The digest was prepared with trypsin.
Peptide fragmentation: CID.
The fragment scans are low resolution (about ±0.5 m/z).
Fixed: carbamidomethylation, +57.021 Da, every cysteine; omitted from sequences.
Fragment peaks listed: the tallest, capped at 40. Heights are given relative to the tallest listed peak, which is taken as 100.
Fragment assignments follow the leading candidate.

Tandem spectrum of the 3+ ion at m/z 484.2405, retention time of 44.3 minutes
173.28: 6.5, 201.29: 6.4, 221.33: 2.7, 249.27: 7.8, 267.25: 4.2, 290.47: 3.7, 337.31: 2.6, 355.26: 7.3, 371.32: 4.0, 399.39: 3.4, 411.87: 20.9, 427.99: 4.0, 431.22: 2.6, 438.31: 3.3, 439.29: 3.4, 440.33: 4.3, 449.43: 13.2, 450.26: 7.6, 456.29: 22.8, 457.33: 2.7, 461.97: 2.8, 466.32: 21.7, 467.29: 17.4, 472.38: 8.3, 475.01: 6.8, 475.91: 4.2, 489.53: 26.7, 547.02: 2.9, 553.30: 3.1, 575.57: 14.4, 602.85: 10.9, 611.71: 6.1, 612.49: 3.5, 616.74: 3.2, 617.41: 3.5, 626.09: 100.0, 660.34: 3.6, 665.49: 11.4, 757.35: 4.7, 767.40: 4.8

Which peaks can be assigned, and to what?
489.53 [y7++] | 547.02 [y8++] | 575.57 [y9++] | 626.09 [y10++] | 201.29 [b2+] | 757.35 [b7+] | 449.43 [y11-H2O+++] | 456.29 [b5-H2O+] | 553.30 [b6-H2O+] | 411.87 [y10-H2O+++ or y10-NH3+++] | 457.33 [b5-H2O+ isotope]

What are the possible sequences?
SLTGDPWDTFRR 99%